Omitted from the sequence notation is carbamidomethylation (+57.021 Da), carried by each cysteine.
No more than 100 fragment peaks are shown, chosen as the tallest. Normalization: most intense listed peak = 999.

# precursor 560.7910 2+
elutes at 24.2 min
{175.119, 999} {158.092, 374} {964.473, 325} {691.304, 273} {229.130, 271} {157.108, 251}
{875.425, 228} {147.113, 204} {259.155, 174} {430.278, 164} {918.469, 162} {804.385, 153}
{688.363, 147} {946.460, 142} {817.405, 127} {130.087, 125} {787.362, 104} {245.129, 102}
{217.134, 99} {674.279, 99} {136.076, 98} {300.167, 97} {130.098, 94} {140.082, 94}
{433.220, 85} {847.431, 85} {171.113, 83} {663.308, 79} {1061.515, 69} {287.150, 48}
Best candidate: RFEEELAAR
Posterior probability: 99%
Monoisotopic mass: 1119.5673 Da
Precursor mass error: +0.2 ppm
Backbone bonds with an ion: 7 of 8
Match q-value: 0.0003
Order not fixed by the main ion series: none
Peak identities: 157.108 (y1-H2O), 158.092 (y1-NH3), 175.119 (y1), 229.130 (y2-NH3), 287.150 (b2-NH3), 300.167 (y3-NH3), 430.278 (y4), 433.220 (b3), 663.308 (a5), 674.279 (b5-NH3), 688.363 (y6), 691.304 (b5), 787.362 (b6-NH3), 804.385 (b6), 817.405 (y7), 847.431 (a7), 875.425 (b7), 918.469 (a8), 946.460 (b8), 964.473 (y8)

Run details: Sample organism: Equus caballus. Proteins were proteolysed with trypsin. Spectra from Q Exactive.